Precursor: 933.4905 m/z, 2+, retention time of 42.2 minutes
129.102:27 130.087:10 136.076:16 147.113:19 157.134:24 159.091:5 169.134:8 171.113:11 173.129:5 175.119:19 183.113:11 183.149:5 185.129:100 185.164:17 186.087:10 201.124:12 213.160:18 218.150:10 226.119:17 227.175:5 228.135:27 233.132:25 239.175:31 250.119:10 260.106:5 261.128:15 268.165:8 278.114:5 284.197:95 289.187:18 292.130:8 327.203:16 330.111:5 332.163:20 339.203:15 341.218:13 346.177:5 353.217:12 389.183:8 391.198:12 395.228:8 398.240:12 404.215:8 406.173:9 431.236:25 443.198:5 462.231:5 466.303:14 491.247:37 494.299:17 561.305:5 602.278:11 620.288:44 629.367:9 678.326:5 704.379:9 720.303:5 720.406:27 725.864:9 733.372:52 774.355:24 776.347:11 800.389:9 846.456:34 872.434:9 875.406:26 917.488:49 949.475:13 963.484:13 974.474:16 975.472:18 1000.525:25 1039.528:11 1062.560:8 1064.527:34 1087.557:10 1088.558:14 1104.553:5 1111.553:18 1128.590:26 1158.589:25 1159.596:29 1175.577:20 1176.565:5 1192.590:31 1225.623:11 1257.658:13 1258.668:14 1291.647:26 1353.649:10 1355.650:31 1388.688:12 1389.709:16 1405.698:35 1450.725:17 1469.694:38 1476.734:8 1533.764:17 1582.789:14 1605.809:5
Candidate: IAVLNYQM[Oxidation]ALLESDAAK (secure)
Modified residues: oxidation on M8
Calculated monoisotopic mass: 1864.9605 Da
Precursor mass error: +3.2 ppm
Matched intensity: 58%
Cleavages seen: 15 of 16
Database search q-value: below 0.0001
Residues whose order the peaks leave open: I1-A2
Peak annotations:
ion	m/z
y1-H2O	129.102
y1-NH3	130.087
Y immonium	136.076
y1	147.113
a2	157.134
AV internal	171.113
b2	185.129
VL-CO internal	185.164
y2-NH3	201.124
VL internal	213.160
y2	218.150
LL internal	227.175
LN internal	228.135
NY-CO internal	250.119
NY internal	278.114
b3	284.197
y3	289.187
YQ internal	292.130
VLN internal	327.203
M[Oxidation]AL internal	332.163
LNY internal	391.198
AVLN internal	398.240
y4	404.215
NYQ internal	406.173
y5	491.247
b5-NH3	494.299
y6-H2O	602.278
y6	620.288
y12++	678.326
y7	733.372
y8	846.456
y9	917.488
b8	949.475
y10-CH4SO	1000.525
y10	1064.527
y11-CH4SO	1128.590
y11	1192.590
y12-CH4SO	1291.647
y12	1355.650
y13-CH4SO	1405.698
y13	1469.694
y14	1582.789

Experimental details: Proteolysis: trypsin. Instrument for these spectra: Q Exactive.